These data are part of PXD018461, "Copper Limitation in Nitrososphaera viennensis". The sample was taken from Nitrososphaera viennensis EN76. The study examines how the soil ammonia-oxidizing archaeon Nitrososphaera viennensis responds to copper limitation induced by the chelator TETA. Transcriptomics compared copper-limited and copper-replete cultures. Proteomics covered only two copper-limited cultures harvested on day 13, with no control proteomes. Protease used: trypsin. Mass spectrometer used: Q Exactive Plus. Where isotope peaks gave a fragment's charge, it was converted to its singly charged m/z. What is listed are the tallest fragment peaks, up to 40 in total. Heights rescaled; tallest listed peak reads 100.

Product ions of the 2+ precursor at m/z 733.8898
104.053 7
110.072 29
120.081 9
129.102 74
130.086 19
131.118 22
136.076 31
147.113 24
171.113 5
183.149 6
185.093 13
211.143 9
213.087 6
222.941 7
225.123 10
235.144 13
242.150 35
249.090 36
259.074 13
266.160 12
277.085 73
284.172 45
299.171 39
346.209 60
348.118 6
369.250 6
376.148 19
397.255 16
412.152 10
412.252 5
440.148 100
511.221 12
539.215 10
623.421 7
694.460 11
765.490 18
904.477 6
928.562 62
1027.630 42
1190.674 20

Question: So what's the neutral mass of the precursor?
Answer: 1465.765 Da, from (m/z − 1.00728) × 2.

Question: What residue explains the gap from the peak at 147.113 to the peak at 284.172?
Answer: Difference 137.059, in line with histidine (H) (residue mass 137.059).

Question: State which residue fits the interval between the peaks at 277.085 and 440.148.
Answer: That is a gap of 163.063, so it matches tyrosine (Y) (residue mass 163.063).

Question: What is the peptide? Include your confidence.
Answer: M[Oxidation]EYVYAALLLHK (99%)

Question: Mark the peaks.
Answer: 147.113: y1; 284.172: y2; 397.255: y3; 623.421: y5; 694.460: y6; 928.562: y8; 1027.630: y9; 277.085: b2; 440.148: b3; 539.215: b4; 129.102: y1-H2O; 130.086: y1-NH3; 266.160: y2-H2O; 213.087: b2-CH4SO; 259.074: b2-H2O; 376.148: b3-CH4SO; 249.090: a2; 412.152: a3; 511.221: a4; 369.250: int AALL; 104.053: imm. M; 110.072: imm. H; 136.076: imm. Y

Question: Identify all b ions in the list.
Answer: b2, b3 and b4.